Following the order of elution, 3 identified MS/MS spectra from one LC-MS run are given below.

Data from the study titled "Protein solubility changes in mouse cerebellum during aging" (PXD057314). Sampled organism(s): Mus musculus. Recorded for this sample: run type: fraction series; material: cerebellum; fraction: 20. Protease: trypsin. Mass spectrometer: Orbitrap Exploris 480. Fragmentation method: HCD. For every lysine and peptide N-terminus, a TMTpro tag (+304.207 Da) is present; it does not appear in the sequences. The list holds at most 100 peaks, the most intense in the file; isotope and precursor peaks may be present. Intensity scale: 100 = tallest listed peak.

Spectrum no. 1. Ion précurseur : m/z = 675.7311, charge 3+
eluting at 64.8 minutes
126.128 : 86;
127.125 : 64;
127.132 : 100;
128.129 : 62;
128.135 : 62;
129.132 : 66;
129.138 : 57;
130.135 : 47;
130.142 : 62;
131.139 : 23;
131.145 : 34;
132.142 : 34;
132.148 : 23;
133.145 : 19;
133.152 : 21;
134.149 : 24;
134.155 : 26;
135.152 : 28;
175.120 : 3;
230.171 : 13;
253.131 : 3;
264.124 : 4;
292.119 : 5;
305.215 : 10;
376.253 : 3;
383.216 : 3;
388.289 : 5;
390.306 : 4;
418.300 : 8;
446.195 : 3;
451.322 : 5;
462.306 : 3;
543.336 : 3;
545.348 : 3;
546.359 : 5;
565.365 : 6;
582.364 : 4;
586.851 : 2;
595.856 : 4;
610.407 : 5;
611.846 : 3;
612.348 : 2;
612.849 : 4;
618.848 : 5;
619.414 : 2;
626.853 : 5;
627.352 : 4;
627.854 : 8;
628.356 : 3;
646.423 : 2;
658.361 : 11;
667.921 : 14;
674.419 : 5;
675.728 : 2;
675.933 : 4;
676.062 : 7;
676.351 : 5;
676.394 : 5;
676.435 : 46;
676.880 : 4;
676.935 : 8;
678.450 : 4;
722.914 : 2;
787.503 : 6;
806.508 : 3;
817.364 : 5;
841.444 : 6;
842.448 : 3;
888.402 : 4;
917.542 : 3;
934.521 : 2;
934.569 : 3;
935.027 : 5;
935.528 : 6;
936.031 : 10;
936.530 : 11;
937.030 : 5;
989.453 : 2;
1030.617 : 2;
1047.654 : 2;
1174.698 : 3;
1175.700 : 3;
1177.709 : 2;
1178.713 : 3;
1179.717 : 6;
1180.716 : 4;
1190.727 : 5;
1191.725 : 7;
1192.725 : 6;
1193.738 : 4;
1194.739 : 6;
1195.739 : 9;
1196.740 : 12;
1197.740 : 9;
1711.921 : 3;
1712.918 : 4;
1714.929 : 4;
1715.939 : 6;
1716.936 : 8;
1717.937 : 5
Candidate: ANKYVGSDMK, 90%
Modifications: only the fixed ones
Share of listed intensity explained: 68%
Source protein: Prolow-density lipoprotein receptor-related protein 1 (Lrp1, Q91ZX7)
Protein positions: 2446-2455
Residues whose order the peaks leave open: N2-Y4, G6-D8
Labelled peaks:
126.128	tag reporter
127.125	tag reporter
127.132	tag reporter
128.129	tag reporter
128.135	tag reporter
129.132	tag reporter
129.138	tag reporter
130.135	tag reporter
130.142	tag reporter
131.139	tag reporter
131.145	tag reporter
132.142	tag reporter
132.148	tag reporter
133.145	tag reporter
133.152	tag reporter
134.149	tag reporter
134.155	tag reporter
135.152	tag reporter
305.215	whole tag
376.253	b1
451.322	y1
462.306	a2
543.336	b4(2+)
582.364	y2
675.728	precursor(3+)
841.444	y5
842.448	y5+i

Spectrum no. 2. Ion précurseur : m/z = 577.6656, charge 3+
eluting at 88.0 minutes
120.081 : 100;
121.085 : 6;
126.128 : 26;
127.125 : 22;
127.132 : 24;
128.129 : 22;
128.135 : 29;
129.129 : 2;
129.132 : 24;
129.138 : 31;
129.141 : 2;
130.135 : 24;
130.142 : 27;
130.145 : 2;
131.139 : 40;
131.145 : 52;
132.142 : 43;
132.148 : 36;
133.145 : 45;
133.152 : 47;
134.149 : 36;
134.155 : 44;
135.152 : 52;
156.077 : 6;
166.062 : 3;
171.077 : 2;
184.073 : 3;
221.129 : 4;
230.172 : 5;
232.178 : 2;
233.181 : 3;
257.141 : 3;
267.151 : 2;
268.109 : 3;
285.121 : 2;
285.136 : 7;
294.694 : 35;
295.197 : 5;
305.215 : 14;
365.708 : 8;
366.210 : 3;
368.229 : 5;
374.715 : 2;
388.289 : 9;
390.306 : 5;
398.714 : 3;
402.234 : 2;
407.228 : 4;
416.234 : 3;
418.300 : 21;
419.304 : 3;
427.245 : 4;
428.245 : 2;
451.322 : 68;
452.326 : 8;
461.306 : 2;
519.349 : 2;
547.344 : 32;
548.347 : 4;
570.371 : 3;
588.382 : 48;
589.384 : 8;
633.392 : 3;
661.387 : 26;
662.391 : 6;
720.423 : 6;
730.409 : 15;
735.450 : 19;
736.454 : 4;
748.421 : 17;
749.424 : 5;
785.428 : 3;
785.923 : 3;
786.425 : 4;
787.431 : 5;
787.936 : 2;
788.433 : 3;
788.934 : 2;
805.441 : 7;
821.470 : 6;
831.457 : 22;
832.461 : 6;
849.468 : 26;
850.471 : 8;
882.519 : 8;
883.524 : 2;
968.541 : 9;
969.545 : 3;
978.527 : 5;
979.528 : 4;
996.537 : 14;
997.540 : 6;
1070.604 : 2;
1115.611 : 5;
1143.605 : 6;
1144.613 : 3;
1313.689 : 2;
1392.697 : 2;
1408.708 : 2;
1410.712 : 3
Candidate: LENSTFFHK, 99%
Modifications: only the fixed ones
Share of listed intensity explained: 92%
Source protein: Voltage-dependent P/Q-type calcium channel subunit alpha-1A (Cacna1a, P97445)
Protein positions: 465-473
Residues whose order the peaks leave open: none
Labelled peaks:
120.081	Imm-F
121.085	Imm-F+i
126.128	tag reporter
127.125	tag reporter
127.132	tag reporter
128.129	tag reporter
128.135	tag reporter
129.129	tag reporter
129.132	tag reporter
129.138	tag reporter
129.141	tag reporter
130.135	tag reporter
130.142	tag reporter
130.145	tag reporter
131.139	tag reporter
131.145	tag reporter
132.142	tag reporter
132.148	tag reporter
133.145	tag reporter
133.152	tag reporter
134.149	tag reporter
134.155	tag reporter
135.152	tag reporter
257.141	internal-FH-28
285.136	internal-FH
294.694	y2(2+)
295.197	y2(2+)+i
305.215	whole tag
368.229	y3(2+)
390.306	a1
418.300	b1
419.304	b1+i
451.322	y1
452.326	y1+i
519.349	a2
547.344	b2
548.347	b2+i
570.371	y2-18
588.382	y2
589.384	y2+i
633.392	a3
661.387	b3
662.391	b3+i
720.423	a4
730.409	b4-18
735.450	y3
736.454	y3+i
748.421	b4
749.424	b4+i
821.470	a5
831.457	b5-18
832.461	b5-18+i
849.468	b5
850.471	b5+i
882.519	y4
883.524	y4+i
968.541	a6
969.545	a6+i
978.527	b6-18
979.528	b6-18+i
996.537	b6
997.540	b6+i
1070.604	y6
1115.611	a7
1143.605	b7
1144.613	b7+i
1313.689	y8

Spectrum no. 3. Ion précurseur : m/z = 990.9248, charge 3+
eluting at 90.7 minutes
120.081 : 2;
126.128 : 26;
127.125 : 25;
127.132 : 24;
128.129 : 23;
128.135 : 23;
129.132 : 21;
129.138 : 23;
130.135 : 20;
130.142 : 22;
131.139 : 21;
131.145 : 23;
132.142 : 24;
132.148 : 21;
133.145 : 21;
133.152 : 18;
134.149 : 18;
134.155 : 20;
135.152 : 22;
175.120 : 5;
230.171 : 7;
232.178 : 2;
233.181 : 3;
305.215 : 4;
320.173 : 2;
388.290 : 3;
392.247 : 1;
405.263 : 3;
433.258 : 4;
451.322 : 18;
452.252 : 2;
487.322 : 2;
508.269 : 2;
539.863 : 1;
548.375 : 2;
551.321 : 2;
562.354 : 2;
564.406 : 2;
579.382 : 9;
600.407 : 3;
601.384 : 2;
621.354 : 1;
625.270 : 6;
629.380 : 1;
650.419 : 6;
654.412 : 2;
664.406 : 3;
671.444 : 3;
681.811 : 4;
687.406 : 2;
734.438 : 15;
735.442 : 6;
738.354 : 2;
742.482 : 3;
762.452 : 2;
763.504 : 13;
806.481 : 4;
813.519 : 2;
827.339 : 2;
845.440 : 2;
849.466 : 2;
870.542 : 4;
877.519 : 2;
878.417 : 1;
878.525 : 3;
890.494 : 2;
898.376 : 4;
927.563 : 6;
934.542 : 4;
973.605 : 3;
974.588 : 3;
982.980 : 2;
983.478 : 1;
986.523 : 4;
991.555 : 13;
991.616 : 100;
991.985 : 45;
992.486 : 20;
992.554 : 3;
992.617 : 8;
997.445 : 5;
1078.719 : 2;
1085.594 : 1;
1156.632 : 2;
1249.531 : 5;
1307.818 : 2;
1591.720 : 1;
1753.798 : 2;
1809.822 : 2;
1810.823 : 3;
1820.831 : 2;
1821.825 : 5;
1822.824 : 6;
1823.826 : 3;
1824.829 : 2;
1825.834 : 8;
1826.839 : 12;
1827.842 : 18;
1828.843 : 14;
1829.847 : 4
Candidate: KVLEPMPSTAEISTSGAVLK, 90%
Modifications: only the fixed ones
Share of listed intensity explained: 49%
Source protein: Contactin-1 (Cntn1, P12960)
Protein positions: 277-296
Residues whose order the peaks leave open: K1-E4, P5-V18
Labelled peaks:
126.128	tag reporter
127.125	tag reporter
127.132	tag reporter
128.129	tag reporter
128.135	tag reporter
129.132	tag reporter
129.138	tag reporter
130.135	tag reporter
130.142	tag reporter
131.139	tag reporter
131.145	tag reporter
132.142	tag reporter
132.148	tag reporter
133.145	tag reporter
133.152	tag reporter
134.149	tag reporter
134.155	tag reporter
135.152	tag reporter
305.215	whole tag
451.322	y1
539.863	b4(2+)
564.406	y2
579.382	b5-18(2+)
1078.719	b4